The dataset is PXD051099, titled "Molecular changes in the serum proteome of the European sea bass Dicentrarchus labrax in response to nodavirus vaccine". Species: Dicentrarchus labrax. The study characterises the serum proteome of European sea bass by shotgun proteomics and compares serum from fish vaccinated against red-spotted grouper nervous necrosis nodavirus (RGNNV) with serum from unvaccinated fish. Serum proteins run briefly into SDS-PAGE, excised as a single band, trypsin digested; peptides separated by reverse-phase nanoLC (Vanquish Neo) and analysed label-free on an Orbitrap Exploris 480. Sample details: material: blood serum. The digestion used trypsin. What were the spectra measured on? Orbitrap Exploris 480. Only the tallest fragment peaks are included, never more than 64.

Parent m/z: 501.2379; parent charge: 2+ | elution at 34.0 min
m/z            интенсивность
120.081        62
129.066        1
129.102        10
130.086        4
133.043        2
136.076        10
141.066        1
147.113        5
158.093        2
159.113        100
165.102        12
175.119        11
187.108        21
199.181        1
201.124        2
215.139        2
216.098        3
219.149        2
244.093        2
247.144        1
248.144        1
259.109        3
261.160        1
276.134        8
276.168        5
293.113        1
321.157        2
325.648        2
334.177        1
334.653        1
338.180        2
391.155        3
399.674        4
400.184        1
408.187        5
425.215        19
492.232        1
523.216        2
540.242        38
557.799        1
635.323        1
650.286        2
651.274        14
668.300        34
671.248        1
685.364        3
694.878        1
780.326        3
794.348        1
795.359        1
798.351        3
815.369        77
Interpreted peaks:
Imm-F 120.081
Imm-Y 136.076
y1-NH3 158.093
a2 159.113
y1 175.119
b2 187.108
int. QD-CO 216.098
int. VF-CO 219.149
int. QD 244.093
int. VF 247.144
int. FQ 276.134
y2-NH3 321.157
y5-H2O 2+ 325.648
b3 334.177
y5 2+ 334.653
y2 338.180
y6-NH3 2+ 399.674
y6 2+ 408.187
y3 425.215
parent-H2O 2+ 492.232
y4-NH3 523.216
y4 540.242
y5-H2O 650.286
y5-NH3 651.274
y5 668.300
y6 815.369
Putative peptide: SVFQDSYR, probability 99%
Mods: none
Elemental formula: C44H64N12O15
Calculated mass: 1000.4614 Da
Explained intensity: 86%
Backbone bonds with an ion: 6 of 7
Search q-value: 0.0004
From protein: Protein Z, vitamin K-dependent plasma glycoprotein a (proza, A0A8C4GXA1)
Position in protein: 69-76
Organism: Dicentrarchus labrax
Precursor neutral mass: 1000.461 Da
Order taken from the database: S1-V2